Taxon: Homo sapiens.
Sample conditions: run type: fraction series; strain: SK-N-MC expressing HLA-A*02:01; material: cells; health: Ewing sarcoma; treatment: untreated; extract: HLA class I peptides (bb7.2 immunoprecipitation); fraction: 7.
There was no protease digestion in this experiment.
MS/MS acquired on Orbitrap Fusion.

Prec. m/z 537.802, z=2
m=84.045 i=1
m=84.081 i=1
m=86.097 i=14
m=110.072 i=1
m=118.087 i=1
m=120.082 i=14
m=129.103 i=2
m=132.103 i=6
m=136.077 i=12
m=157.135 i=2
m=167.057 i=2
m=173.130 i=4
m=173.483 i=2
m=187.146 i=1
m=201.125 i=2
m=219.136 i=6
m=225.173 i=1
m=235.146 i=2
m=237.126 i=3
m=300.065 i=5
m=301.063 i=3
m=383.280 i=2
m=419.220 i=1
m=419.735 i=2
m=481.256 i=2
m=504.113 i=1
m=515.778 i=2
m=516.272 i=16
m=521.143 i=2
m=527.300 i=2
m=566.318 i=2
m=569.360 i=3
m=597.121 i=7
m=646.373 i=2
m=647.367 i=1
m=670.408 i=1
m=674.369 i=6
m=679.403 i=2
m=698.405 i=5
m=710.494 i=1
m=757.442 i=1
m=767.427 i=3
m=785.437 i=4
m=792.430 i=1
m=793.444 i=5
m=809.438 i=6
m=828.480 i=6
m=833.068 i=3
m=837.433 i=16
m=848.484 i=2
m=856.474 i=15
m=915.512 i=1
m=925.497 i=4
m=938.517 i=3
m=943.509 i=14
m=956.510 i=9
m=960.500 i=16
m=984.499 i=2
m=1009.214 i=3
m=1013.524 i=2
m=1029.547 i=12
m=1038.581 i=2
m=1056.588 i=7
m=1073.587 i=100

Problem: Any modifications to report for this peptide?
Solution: No reportable modification.

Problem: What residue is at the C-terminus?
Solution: L/I, that is, leucine or isoleucine.

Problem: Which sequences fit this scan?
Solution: RILWESASL
Posterior probability: 99%

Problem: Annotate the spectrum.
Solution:
132.103 y1
219.136 y2
383.280 b3
569.360 b4
698.405 b5
785.437 b6
856.474 b7
943.509 b8
201.125 y2-H2O
767.427 b6-H2O
419.735 b7-H2O 2+
925.497 b8-H2O
670.408 a5
757.442 a6
828.480 a7
915.512 a8
84.045 imm E-H2O
86.097 imm L/I

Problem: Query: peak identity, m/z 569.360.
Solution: The peak at m/z 569.360 comes from b4, that is, the first 4 residues (RILW), charge 1+.